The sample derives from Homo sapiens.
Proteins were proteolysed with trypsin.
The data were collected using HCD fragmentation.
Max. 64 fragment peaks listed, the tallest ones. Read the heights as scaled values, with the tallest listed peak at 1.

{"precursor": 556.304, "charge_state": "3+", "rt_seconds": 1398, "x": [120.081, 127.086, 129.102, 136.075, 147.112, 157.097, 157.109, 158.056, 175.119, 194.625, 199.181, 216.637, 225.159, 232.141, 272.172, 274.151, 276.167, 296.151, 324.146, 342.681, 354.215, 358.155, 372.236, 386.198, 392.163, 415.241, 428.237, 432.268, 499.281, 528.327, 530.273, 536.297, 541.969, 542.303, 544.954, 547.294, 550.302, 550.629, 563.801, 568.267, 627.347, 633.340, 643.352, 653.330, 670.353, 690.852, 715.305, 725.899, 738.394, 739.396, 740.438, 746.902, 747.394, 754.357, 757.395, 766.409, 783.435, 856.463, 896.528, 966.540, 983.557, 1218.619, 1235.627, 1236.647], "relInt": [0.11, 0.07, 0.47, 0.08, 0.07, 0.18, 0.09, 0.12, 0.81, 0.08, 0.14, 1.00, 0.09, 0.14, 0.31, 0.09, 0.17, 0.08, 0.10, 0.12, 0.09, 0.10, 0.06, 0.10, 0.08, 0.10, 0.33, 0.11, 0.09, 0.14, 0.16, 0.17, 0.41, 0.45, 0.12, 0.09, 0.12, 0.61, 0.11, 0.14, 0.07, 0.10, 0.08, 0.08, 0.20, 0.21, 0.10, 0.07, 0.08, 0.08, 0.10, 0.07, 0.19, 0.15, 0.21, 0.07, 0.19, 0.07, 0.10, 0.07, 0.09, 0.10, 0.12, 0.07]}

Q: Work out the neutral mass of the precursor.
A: It comes to 1665.890 Da, via (m/z − 1.00728) × 3.

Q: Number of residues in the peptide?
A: 13 residues long.

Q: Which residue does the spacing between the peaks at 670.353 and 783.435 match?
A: Delta = 113.082; match: leucine or isoleucine (L/I) (residue mass 113.084).

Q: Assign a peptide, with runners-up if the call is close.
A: [+43.0058]-LIDREIISHDTRR 99%

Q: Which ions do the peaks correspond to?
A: 129.102 [a1], 157.097 [b1], 157.109 [y1-H2O], 175.119 [y1], 216.637 [y3^2], 274.151 [y4^2], 342.681 [y5^2], 386.198 [y6^2], 415.241 [y3-NH3], 428.237 [y10^3], 432.268 [y3], 499.281 [y8^2], 530.273 [y4-NH3], 547.294 [y4], 550.302 [prec-H2O^3], 550.629 [prec-NH3^3], 563.801 [y9^2], 633.340 [y10-NH3^2], 653.330 [b5-NH3], 670.353 [b5], 690.852 [y11-NH3^2], 746.902 [b12^2], 747.394 [y12-NH3^2], 754.357 [y6-NH3], 766.409 [b6-NH3], 783.435 [b6], 896.528 [b7], 983.557 [b8], 1218.619 [b10-NH3], 1235.627 [b10]